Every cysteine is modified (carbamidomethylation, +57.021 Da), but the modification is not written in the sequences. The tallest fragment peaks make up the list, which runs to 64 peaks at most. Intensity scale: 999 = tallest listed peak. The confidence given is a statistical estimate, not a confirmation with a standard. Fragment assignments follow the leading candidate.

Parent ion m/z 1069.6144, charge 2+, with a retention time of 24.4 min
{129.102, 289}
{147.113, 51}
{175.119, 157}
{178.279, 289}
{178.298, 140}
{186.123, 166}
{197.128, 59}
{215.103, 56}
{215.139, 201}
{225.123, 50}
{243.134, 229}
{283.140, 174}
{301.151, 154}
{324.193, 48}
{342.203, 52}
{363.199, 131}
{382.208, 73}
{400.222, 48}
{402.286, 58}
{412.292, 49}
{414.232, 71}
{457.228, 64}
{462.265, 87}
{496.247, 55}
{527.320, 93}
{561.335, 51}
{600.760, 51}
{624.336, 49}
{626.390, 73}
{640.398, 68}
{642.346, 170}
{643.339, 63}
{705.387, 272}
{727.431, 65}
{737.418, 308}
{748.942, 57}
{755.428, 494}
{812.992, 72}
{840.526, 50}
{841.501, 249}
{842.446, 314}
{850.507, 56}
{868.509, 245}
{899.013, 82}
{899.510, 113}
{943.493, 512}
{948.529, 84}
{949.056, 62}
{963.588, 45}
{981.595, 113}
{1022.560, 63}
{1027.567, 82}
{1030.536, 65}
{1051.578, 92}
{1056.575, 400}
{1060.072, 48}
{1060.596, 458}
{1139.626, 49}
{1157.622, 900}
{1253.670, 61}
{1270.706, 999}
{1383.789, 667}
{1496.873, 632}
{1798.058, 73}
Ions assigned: 175.12: y1+ +R | 363.20: y3+ +ST | 462.27: y4+ +V | 561.34: y5+ +V | 705.39: y7+ +GS | 842.45: y8+ +H | 943.49: y9+ +T | 1056.58: y10+ +L | 1157.62: y11+ +T | 1270.71: y12+ +L | 1383.79: y13+ +I | 1496.87: y14+ +L | 748.94: y14++ | 812.99: y15++ +K | 841.50: y16++ +G | 899.01: y17++ +D | 243.13: b2+ +EL | 342.20: b3+ +V | 457.23: b4+ +D | 642.35: b6+ +GK | 755.43: b7+ +L | 868.51: b8+ +I | 981.60: b9+ +L | 1139.63: y11-H2O+ | 1253.67: y12-NH3+ | 225.12: b2-H2O+ | 324.19: b3-H2O+ | 624.34: b6-H2O+ | 737.42: b7-H2O+ | 850.51: b8-H2O+ | 963.59: b9-H2O+ | 215.14: a2+ | 727.43: a7+ | 1060.60: precursor-H2O++ | 186.12: int GK | 215.10: int VD | 301.15: int DGK | 412.29: int GKLI | 414.23: int DGKL | 899.51: y17++ iso1
Proposed sequence: ELVDGKLILTLTHGSVVSTR 99%
Modifications: none
Chemical formula: C94H164N26O30
Monoisotopic mass: 2137.2107 Da
Bonds covered: 16 of 19
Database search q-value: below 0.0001
Protein: Fatty acid-binding protein, heart (Fabp3, P11404)
Taxon: Mus musculus
Measured neutral mass: 2137.214 Da
Residues the ladder does not order: E1-L2, G14-S15, S18-T19

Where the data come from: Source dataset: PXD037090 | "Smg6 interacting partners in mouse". The sample was prepared from Mus musculus. Conditions of this sample: material: chromatoid body from testis; genotype: Smg6 germ-cell conditional knockout (Ngn3-Cre); extract: DDX4 immunoprecipitation (chromatoid body isolation). Enzyme: trypsin. Fragmentation by HCD; spectra measured on LTQ Orbitrap Elite.